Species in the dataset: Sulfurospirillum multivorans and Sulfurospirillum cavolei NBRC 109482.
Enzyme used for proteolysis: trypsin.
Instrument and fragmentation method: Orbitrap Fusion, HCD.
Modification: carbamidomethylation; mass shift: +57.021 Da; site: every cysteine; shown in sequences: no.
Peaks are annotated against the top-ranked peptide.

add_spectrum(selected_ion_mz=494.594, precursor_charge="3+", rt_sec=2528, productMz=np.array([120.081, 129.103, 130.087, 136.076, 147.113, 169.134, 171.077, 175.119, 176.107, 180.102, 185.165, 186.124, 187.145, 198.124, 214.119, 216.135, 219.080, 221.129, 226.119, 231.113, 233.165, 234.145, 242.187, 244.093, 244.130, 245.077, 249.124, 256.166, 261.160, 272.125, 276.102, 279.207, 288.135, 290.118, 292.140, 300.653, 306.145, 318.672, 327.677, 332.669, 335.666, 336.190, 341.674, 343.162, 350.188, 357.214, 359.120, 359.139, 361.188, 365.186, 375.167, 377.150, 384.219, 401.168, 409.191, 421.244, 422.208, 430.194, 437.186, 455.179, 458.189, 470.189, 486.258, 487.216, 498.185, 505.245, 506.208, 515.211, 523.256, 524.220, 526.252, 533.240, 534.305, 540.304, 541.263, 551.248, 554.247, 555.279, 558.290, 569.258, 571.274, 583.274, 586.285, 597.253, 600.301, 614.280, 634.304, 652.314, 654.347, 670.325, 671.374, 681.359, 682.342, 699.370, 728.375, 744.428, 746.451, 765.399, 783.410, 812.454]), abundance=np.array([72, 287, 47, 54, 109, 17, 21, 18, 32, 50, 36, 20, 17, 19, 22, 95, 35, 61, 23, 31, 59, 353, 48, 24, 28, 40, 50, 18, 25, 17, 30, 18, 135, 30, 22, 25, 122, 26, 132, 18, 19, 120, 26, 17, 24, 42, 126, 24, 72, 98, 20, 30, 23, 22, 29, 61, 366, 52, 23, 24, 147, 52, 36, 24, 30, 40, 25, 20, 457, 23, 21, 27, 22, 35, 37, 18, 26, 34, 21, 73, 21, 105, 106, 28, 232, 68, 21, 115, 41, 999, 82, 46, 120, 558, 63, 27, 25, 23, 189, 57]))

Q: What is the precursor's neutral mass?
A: 1480.760 Da [(m/z − 1.00728) × 3].

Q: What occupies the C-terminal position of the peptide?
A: Lysine, symbol K.

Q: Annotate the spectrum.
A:
m/z 120.081: imm. F
m/z 129.103: y_1-18
m/z 130.087: y_1-17
m/z 147.113: y_1
m/z 186.124: int NV-28
m/z 214.119: int NV
m/z 216.135: y_2-18
m/z 219.080: int MS
m/z 221.129: int FT-28
m/z 231.113: int FT-18
m/z 233.165: int IF-28
m/z 234.145: y_2
m/z 242.187: b_2
m/z 244.093: int EN
m/z 244.130: int KD
m/z 245.077: int DE
m/z 249.124: int FT
m/z 261.160: int IF
m/z 276.102: int GMS
m/z 288.135: int FTG-18
m/z 290.118: int TGM
m/z 292.140: b_5-17^2+
m/z 300.653: b_5^2+
m/z 306.145: int FTG
m/z 335.666: y_6^2+
m/z 341.674: b_6-17^2+
m/z 343.162: int ENV
m/z 350.188: b_6^2+
m/z 357.214: b_3
m/z 359.120: int DEN
m/z 365.186: y_3
m/z 377.150: int TGMS
m/z 422.208: y_4
m/z 437.186: int FTGM
m/z 458.189: int DENV
m/z 486.258: b_4
m/z 487.216: int KDEN
m/z 505.245: y_5-18
m/z 523.256: y_5
m/z 583.274: b_5-17
m/z 600.301: b_5
m/z 652.314: y_6-18
m/z 670.325: y_6
m/z 671.374: a_6
m/z 681.359: b_6-18
m/z 682.342: b_6-17
m/z 699.370: b_6
m/z 765.399: y_7-18
m/z 783.410: y_7
m/z 812.454: b_7

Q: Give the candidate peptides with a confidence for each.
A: IKDENVIFTGMSK [almost certain, 99%]

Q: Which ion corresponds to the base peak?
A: At m/z 670.325: y_6, corresponding to the last 6 residues (FTGMSK), charge 1+.

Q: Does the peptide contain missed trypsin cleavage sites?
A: 1, on the C-terminal side of K2.

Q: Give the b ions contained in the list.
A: b2, b3, b4, b5, b6 and b7.